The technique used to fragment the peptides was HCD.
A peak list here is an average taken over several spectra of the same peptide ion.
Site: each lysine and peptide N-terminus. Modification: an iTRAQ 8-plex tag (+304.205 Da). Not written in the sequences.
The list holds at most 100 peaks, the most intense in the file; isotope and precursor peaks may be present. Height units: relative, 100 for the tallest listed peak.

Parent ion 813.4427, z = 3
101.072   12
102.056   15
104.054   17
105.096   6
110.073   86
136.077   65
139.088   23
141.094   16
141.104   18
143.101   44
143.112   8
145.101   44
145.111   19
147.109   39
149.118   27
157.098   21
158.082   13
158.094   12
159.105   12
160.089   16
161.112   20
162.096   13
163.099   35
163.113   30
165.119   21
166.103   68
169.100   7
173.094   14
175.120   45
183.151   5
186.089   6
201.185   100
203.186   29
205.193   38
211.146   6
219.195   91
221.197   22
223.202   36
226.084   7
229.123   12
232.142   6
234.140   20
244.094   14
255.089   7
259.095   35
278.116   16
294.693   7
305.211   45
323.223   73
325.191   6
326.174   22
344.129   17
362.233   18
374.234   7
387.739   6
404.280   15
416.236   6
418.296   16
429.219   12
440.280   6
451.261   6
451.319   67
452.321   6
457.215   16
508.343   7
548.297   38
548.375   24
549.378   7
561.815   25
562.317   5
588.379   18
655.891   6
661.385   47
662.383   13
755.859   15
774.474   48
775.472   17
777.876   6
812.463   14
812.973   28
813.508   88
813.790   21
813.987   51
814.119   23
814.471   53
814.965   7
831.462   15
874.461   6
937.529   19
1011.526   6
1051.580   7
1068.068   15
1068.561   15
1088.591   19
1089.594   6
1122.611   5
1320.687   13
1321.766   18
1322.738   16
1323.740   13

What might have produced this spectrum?
GGEIIYNAEVSGLNEHK (confidence 0.99)

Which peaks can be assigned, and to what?
102.056: E immonium, 110.073: H immonium, 136.077: Y immonium, 294.693: y(2)^2, 305.211: intact tag, 362.233: b(1), 416.236: y(4)^2, 451.319: y(1), 452.321: y(1) M+1, 548.297: b(3), 588.379: y(2), 661.385: b(4), 662.383: b(4) M+1, 774.474: b(5), 775.472: b(5) M+1, 831.462: y(4), 937.529: b(6), 1051.580: b(7), 1088.591: y(7), 1089.594: y(7) M+1, 1122.611: b(8)

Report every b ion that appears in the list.
b1, b3, b4, b5, b6, b7 and b8.

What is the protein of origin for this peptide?
L-2-hydroxyglutarate dehydrogenase (lhgD, P37339), residues 162 to 178.